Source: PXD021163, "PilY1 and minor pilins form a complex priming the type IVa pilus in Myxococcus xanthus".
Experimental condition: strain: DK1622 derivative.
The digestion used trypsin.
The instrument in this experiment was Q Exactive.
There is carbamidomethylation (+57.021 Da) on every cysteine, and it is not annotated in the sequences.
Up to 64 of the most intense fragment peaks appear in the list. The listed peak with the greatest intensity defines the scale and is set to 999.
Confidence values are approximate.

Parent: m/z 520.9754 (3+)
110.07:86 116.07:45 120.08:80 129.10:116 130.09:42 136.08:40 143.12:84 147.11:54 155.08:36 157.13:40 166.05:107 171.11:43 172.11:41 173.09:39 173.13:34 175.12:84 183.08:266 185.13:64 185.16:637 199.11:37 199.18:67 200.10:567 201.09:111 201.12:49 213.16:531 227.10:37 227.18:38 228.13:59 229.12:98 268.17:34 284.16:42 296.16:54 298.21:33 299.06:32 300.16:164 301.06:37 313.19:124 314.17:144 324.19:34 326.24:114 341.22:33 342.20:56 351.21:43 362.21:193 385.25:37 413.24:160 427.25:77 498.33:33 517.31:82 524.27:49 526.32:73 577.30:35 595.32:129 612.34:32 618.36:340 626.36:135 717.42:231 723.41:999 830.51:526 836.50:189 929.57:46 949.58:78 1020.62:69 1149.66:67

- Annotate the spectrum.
  - y1 +K, 147.11
- y5, 626.36
- y6 +P, 723.41
- y6^2, 362.21
- y7 +L, 836.50
- y8 +L, 949.58
- y9 +A, 1020.62
- y10 +E, 1149.66
- b2 +AQ, 200.10
- b3 +L, 313.19
- b6 +VEA, 612.34
- y1-H2O, 129.10
- y1-NH3, 130.09
- b2-NH3, 183.08
- b3-NH3, 296.16
- b5-NH3, 524.27
- a2, 172.11
- internal ALL, 298.21
- internal VEA, 300.16
- internal EAL, 314.17
- internal LVE-H2O, 324.19
- internal QLV, 341.22
- internal LVE, 342.20
- internal PPR, 351.21
- internal LVEA, 413.24
- internal EALL, 427.25

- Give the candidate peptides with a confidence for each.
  {"AQLVEALLPPRPEK": "99%"}
Another precursor seems to contribute: IVLVTSLAAR/2 at m/z 521.84, with y1 175.12, b2 213.16, b3 326.24, y5 517.31, y6 618.36, y7 717.42, y8 830.51, y9 929.57